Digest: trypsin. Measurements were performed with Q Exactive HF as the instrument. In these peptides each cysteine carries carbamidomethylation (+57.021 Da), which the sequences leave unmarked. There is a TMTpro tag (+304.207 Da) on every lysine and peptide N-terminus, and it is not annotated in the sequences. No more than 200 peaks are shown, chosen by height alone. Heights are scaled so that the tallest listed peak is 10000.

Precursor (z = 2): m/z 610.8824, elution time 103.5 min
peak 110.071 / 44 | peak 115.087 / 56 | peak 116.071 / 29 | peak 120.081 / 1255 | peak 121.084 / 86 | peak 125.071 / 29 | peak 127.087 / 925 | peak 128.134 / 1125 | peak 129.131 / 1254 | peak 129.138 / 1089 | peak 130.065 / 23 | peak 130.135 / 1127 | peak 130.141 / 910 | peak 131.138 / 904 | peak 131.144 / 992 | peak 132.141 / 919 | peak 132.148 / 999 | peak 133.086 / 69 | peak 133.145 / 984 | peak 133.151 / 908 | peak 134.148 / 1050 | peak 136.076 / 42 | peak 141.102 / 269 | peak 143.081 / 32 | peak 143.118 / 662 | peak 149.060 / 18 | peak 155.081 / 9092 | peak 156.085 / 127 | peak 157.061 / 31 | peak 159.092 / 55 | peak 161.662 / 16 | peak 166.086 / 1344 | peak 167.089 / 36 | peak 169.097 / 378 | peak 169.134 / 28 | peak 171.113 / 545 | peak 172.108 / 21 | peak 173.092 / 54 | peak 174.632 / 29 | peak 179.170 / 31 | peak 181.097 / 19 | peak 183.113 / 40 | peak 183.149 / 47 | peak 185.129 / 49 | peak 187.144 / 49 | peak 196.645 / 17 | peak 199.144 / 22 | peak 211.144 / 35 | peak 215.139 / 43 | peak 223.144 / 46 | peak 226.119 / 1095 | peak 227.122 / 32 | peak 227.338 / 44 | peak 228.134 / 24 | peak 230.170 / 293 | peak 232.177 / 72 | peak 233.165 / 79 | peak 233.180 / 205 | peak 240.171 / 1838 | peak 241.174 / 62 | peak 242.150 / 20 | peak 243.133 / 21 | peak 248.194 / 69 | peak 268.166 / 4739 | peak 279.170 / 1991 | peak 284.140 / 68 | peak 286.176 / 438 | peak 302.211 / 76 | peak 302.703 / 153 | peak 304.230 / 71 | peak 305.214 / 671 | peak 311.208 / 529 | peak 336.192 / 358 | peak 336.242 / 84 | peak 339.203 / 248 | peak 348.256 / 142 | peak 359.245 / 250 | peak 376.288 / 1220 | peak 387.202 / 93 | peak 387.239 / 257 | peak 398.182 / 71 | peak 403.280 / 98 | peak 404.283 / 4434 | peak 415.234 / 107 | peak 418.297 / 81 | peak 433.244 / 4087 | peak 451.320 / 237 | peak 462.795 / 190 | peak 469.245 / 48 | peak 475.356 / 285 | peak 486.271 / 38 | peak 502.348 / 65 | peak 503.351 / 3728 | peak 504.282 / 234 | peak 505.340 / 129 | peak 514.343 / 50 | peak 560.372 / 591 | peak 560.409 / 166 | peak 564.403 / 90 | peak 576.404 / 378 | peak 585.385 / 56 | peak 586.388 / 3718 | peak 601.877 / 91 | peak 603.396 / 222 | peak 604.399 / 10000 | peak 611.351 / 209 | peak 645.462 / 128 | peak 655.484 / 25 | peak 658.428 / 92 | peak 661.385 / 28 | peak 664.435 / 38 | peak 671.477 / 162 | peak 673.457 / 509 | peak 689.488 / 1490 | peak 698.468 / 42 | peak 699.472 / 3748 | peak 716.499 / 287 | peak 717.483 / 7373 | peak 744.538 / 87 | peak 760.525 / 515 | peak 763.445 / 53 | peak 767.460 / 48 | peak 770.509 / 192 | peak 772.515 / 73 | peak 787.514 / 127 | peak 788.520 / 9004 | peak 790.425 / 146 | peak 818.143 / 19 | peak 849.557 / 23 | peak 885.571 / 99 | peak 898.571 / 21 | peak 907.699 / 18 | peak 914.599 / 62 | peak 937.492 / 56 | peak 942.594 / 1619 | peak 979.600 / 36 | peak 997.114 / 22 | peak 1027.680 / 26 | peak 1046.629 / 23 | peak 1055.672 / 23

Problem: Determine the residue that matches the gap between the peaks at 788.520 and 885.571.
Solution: Taking the difference yields 97.051, in agreement with proline (P), residue mass 97.053.

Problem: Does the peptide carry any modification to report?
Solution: The answer is no.

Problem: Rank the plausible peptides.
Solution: VVTIAPGLF [0.99]

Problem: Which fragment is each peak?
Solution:
y1	166.09
y2	279.17
y3	336.19
y4	433.24
y5	504.28
b1	404.28
b2	503.35
b3	604.40
b4	717.48
b5	788.52
b6	885.57
b7	942.59
b8	1055.67
y4-H2O	415.23
b3-H2O	586.39
b4-H2O	699.47
b5-H2O	770.51
a1	376.29
a2	475.36
a3	576.40
a4	689.49
a5	760.53
a7	914.60
a8	1027.68
precursor-H2O^2	601.88
int. PG-CO	127.09
int. AP-CO	141.10
int. GL-CO	143.12
int. PG	155.08
int. AP	169.10
int. GL	171.11
int. IA	185.13
int. TI-CO	187.14
int. TI	215.14
int. APG	226.12
int. PGL	268.17
int. TIA	286.18
int. IAPG	339.20
imm(F)	120.08
whole tag	305.21
tag reporter	128.13
tag reporter	129.13
tag reporter	129.14
tag reporter	130.14
tag reporter	130.14
tag reporter	131.14
tag reporter	131.14
tag reporter	132.14
tag reporter	132.15
tag reporter	133.15
tag reporter	133.15
tag reporter	134.15
imm(F) M+1	121.08
int. PG M+1	156.09
y1 M+1	167.09
int. APG M+1	227.12

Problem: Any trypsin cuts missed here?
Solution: None present.

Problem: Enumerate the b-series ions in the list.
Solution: b1, b2, b3, b4, b5, b6, b7 and b8.

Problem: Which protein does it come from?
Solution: 3-hydroxyacyl-CoA dehydrogenase type-2 (Hsd17b10, O70351), residues 193 to 201.